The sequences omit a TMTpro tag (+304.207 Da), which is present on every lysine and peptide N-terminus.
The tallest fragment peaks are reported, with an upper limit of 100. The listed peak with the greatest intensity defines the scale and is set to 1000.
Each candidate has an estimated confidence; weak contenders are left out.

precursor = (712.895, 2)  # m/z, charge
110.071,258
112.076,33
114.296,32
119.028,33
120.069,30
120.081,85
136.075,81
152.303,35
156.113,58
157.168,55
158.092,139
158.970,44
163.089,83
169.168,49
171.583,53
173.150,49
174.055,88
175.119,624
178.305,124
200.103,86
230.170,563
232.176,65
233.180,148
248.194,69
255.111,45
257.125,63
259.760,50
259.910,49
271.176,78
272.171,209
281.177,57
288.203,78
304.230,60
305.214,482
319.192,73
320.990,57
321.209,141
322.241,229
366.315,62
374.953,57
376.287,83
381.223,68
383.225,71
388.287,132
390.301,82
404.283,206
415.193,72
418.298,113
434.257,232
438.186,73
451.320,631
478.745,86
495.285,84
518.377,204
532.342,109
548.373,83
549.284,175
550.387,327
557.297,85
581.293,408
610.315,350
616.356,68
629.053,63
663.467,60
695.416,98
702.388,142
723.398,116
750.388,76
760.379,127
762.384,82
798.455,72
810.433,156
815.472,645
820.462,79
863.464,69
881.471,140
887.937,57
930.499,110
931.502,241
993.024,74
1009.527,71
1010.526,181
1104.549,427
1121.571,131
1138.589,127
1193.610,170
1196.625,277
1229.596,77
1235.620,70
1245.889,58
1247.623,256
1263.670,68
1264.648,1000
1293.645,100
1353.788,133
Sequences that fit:
- W[Trp->Kynurenin]DLSAQQIR (very likely, 90%)
Chemical formula: C56[13C]7H102N16[15N]2O19 | Calculated mass: 1423.7744 Da | Explained intensity: 24% | Bonds covered: 8 of 8 | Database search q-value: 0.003 | Protein match: Thimet oligopeptidase (Thop1, Q8C1A5) | Location: 26-34 | Organism: Mus musculus | Order taken from the database: none
Peaks accounted for: 158.092 [y1-17] | 175.119 [y1] | 271.176 [y2-17] | 288.203 [y2] | 305.214 [cleaved tag] | 415.193 [int(SAQQ)] | 495.285 [b1] | 610.315 [b2] | 702.388 [y6] | 723.398 [b3] | 810.433 [b4] | 815.472 [y7] | 863.464 [b5-18] | 881.471 [b5] | 930.499 [y8] | 1009.527 [b6]

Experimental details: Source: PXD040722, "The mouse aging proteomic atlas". Sampled organism(s): Mus musculus. Conditions of this sample: strain: C57BL/6J; genotype: wild type; mixed in run: ages 6, 15, 24 and 30 months. For digestion, trypsin was used. Mass spectrometer: Orbitrap Fusion Lumos.